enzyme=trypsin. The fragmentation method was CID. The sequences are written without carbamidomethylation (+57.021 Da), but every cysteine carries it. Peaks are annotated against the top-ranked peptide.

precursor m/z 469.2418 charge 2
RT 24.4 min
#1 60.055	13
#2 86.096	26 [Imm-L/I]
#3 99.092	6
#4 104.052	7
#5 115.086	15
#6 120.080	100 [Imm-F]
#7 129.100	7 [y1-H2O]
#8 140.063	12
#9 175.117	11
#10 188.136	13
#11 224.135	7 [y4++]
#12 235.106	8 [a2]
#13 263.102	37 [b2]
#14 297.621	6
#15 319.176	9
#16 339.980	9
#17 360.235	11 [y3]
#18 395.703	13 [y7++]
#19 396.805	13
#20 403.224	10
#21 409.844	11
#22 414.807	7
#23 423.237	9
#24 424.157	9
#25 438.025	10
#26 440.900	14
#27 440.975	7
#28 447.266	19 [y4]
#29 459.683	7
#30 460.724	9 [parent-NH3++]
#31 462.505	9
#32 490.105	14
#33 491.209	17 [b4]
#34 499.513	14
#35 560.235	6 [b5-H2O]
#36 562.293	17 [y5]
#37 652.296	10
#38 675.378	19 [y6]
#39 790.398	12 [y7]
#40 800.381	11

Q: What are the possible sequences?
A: {"FDLDSGRK": "secure, 99%"}

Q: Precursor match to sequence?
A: The calculated value is m/z 469.2405, and the resulting error is +2.7 ppm.

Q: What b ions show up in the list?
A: b2 and b4.